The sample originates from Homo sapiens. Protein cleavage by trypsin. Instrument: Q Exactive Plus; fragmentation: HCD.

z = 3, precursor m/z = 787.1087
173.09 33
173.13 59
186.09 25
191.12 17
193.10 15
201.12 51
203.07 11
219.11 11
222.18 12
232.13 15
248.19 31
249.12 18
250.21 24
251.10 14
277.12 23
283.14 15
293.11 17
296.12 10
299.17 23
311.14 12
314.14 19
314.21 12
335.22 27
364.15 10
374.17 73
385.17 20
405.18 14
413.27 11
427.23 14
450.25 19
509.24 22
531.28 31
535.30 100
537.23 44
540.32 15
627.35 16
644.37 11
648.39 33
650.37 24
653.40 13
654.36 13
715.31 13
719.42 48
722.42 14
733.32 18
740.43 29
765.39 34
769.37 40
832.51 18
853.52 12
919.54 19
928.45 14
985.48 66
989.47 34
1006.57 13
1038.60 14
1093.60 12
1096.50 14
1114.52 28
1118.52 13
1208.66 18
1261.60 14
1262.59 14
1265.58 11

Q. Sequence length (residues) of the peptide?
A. 23 residues in total.

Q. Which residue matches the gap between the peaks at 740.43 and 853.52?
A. The peaks are 113.09 apart, matching leucine or isoleucine (L/I) with residue mass 113.08.

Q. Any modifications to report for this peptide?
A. The answer is yes: a SILAC label on K23.

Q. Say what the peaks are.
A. 173.13 = a2, 201.12 = b2, 222.18 = y2, 299.17 = int(LGQ), 314.21 = b3, 385.17 = int(PSEA), 535.30 = y5, 627.35 = b6, 648.39 = y6, 719.42 = y7, 722.42 = b7-H2O, 740.43 = b7, 832.51 = y8, 853.52 = b8, 919.54 = y9, 1006.57 = y10, 1038.60 = b10, 1093.60 = y11

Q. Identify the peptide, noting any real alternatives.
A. TVLGQQILGQLDSSSLALPSEAK(+4) (0.99)

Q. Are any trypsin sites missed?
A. Zero.

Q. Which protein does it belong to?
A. Plakophilin-2 (PKP2, Q99959), residues 15 to 37.

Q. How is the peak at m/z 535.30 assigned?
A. The signal at m/z 535.30 is annotated y5: the last 5 residues (PSEAK), charge 1+.